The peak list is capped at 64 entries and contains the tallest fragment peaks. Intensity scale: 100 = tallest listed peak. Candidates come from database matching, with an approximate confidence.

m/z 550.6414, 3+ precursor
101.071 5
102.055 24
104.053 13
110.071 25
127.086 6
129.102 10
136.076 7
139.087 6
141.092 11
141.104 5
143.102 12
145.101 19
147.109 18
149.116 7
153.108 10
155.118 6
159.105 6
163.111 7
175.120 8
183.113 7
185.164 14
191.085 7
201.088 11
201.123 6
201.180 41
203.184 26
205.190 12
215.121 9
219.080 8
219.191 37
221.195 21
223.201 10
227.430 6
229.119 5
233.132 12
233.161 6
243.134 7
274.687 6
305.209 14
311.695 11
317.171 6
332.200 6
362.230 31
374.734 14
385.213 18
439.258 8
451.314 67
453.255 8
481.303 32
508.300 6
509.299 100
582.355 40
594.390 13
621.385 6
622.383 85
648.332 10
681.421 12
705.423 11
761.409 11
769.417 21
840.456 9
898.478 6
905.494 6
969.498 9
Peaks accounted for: 451.314 -> y1, 582.355 -> y2, 681.421 -> y3, 362.230 -> b1, 509.299 -> b2, 622.383 -> b3, 769.417 -> b4, 840.456 -> b5, 969.498 -> b6, 705.423 -> b4-CH4SO, 905.494 -> b6-CH4SO, 481.303 -> a2, 594.390 -> a3, 191.085 -> internal-M[Oxidation]A-CO, 201.088 -> internal-AE, 201.123 -> internal-EV-CO, 219.080 -> internal-M[Oxidation]A, 229.119 -> internal-EV, 102.055 -> immonium E, 104.053 -> immonium M, 305.209 -> intact tag
Putative IDs:
* [iTRAQ8plex]-GFIM[Oxidation]AEVMK[iTRAQ8plex] (confidence 0.99)
PTMs: an iTRAQ 8-plex tag on the N-terminus, oxidation on M4 and an iTRAQ 8-plex tag on K9 | Chemical formula: C60[13C]14H124N16[15N]2O19S2 | Theoretical neutral mass: 1648.9142 Da | Precursor error: -7.2 ppm | Bonds covered: 8 of 8 | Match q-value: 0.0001 | Protein match: Obg-like ATPase 1 (OLA1, A0A452FWQ6) | Location: 348-356 | Observed mass: 1648.902 Da | Order not shown by the fragments: none

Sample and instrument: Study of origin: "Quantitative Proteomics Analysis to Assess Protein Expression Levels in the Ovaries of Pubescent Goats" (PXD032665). The specimen is from Capra hircus. Cleaved with trypsin. Data acquired on Q Exactive HF.